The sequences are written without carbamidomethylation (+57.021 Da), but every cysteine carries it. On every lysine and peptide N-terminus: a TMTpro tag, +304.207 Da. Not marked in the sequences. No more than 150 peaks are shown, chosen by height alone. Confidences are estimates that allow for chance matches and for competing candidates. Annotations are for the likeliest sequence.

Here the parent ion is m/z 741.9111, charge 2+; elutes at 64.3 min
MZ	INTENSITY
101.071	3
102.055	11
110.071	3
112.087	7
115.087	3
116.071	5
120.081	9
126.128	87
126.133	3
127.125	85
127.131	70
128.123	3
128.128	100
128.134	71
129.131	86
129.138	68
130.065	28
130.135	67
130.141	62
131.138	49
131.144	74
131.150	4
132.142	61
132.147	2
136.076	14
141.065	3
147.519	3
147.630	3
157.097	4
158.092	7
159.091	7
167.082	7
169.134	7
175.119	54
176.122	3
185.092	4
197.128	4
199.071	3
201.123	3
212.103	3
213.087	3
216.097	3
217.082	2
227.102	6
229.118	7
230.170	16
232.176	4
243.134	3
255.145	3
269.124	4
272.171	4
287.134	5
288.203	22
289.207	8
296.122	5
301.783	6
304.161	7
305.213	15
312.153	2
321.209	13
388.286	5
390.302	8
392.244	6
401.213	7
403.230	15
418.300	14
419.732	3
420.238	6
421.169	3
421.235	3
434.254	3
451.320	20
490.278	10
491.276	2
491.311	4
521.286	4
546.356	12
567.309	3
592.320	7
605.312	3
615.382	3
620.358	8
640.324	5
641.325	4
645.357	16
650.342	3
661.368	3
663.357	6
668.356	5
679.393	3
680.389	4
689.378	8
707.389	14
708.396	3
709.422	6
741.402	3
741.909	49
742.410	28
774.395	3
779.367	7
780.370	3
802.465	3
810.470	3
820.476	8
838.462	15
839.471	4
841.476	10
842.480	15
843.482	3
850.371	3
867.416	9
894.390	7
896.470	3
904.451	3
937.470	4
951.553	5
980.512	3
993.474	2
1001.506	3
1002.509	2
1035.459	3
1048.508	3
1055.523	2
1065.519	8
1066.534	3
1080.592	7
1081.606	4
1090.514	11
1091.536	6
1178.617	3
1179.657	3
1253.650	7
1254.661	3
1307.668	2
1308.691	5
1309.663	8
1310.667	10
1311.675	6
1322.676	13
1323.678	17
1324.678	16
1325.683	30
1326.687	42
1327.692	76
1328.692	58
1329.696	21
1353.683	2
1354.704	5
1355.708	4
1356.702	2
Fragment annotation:
ion	m/z
y1 +R	175.119
y2 +E	304.161
y3 +V	403.230
y5 +LE	645.357
y6 +E	774.395
y7 +Y	937.470
y8 +Q	1065.519
b1 +L	418.300
b2 +Q	546.356
b3 +Y	709.422
b4 +E	838.462
b5 +L	951.553
b6 +E	1080.592
b7 +V	1179.657
b8 +E	1308.691
y1-NH3	158.092
y2-NH3	287.134
a1	390.302
a4	810.470
parent++	741.909
int. QYE	421.169
immonium Q	101.071
immonium E	102.055
immonium R-NH3	112.087
immonium Y	136.076
cleaved tag	305.213
tag reporter	126.128
tag reporter	126.133
tag reporter	127.125
tag reporter	127.131
tag reporter	128.123
tag reporter	128.128
tag reporter	128.134
tag reporter	129.131
tag reporter	129.138
tag reporter	130.135
tag reporter	130.141
tag reporter	131.138
tag reporter	131.144
tag reporter	131.150
tag reporter	132.142
tag reporter	132.147
y1 13C	176.122
parent++ 13C	742.410
b4 13C	839.471
Call: LQYELEVER
Conf.: 0.99
Calculated mass: 1481.8050 Da | Error: +1.8 ppm | Intensity explained: 60% | Bonds covered: 8 of 8 | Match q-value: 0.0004 | Neutral mass: 1481.808 Da | Stretches of unproven order: none

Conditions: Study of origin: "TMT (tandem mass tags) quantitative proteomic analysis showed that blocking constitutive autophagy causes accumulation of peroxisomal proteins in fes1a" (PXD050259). Material from Arabidopsis thaliana was analysed. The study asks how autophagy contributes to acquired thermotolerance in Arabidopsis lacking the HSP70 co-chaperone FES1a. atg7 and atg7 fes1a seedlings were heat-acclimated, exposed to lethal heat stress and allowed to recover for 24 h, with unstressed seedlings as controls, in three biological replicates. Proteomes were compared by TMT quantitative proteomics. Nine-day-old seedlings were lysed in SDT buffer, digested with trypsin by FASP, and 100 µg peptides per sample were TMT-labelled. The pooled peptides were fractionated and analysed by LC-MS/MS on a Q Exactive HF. Experimental condition: material: seedlings; medium: MS solid medium. Protease used: trypsin. Instrument and fragmentation method: Q Exactive HF, HCD.